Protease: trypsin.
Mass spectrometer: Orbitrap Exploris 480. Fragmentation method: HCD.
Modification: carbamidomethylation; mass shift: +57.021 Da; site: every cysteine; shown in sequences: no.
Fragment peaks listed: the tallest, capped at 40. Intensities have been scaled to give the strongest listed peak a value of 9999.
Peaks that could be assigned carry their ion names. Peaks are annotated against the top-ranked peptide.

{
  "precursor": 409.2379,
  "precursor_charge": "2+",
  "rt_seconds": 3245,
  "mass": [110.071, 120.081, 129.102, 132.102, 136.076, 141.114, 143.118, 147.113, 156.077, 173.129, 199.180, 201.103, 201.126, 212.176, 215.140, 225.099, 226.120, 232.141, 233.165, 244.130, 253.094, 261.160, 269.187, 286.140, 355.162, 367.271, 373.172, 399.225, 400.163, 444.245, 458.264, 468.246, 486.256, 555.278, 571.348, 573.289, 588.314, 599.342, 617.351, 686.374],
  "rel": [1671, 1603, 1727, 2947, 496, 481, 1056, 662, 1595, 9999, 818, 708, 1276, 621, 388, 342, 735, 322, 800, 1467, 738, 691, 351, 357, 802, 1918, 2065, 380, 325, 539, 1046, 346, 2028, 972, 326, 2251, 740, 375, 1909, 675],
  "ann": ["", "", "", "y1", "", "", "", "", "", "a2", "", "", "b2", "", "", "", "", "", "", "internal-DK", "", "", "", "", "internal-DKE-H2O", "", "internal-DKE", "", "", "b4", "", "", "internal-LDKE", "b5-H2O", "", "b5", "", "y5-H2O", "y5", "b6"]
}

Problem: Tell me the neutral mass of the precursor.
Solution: It comes to 816.461 Da, via (m/z − 1.00728) × 2.

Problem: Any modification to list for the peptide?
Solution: No.

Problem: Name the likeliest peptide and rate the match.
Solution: SLDKEIL
Confidence in the match: 85%
Alternatives: something else, probability 15%

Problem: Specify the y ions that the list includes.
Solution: y1 and y5.